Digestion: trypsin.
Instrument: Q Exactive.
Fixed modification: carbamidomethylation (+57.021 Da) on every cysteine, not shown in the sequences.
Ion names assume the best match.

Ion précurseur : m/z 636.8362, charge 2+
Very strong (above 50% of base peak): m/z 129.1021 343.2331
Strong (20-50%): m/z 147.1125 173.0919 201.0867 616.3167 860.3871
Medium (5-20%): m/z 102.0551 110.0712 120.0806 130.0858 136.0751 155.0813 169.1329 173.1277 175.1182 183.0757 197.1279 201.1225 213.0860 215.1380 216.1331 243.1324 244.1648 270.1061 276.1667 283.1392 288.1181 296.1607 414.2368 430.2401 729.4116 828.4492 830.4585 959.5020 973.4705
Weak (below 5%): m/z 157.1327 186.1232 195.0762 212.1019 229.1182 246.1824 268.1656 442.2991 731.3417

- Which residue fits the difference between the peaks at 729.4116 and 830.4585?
  A residue mass of 101.0477, that of threonine (T), matches the observed gap of 101.0469.

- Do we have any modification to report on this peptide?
  No reportable modification.

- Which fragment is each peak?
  [(147.1125, "y1 +K"), (246.1824, "y2 +V"), (343.2331, "y3 +P"), (442.2991, "y4 +V"), (729.4116, "y7 +GET"), (830.4585, "y8 +T"), (959.5020, "y9 +E"), (201.0867, "b2 +EA"), (129.1021, "y1-H2O"), (130.0858, "y1-NH3"), (183.0757, "b2-H2O"), (296.1607, "b3-H2O"), (102.0551, "a1"), (173.0919, "a2"), (270.1061, "internal-ETG-H2O"), (288.1181, "internal-ETG")]

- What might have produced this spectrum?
  EAIETGETVPVK 99%

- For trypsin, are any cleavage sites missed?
  Missed sites: 0.

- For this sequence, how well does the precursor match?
  The theoretical value, m/z 636.8377, yields a relative error of -2.4 ppm.

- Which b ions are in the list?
  b2.

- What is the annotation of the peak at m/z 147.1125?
  For m/z 147.1125, the assignment is y1: the last residue (K), charge 1+.